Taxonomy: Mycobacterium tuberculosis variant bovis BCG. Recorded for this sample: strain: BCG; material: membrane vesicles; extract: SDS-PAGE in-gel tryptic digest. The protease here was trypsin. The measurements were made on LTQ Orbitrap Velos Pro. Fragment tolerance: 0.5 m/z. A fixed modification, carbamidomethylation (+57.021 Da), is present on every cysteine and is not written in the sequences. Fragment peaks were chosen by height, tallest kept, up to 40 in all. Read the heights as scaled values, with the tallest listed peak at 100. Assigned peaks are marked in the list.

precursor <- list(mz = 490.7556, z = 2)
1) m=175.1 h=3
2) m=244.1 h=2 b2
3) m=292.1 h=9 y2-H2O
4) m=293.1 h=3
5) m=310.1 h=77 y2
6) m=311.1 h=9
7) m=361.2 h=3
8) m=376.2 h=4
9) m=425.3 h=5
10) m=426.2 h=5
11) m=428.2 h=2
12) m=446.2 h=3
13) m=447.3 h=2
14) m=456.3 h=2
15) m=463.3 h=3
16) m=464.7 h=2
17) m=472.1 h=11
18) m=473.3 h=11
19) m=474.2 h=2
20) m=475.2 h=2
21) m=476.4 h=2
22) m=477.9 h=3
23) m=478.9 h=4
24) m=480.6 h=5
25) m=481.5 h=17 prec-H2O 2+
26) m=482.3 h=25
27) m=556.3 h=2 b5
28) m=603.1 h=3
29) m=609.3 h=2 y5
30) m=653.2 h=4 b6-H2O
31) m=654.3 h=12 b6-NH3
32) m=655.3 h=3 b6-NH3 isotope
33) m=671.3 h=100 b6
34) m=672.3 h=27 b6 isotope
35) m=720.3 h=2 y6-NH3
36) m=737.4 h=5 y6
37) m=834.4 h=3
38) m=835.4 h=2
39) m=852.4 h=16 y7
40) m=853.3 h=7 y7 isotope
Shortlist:
* KDQAIDYK (very high)
Molecular formula: C43H69N11O15; Monoisotopic mass: 979.4975 Da; Intensity explained: 70%; Species: Mycobacterium tuberculosis; Stretches of unproven order: A4-I5, Y7-K8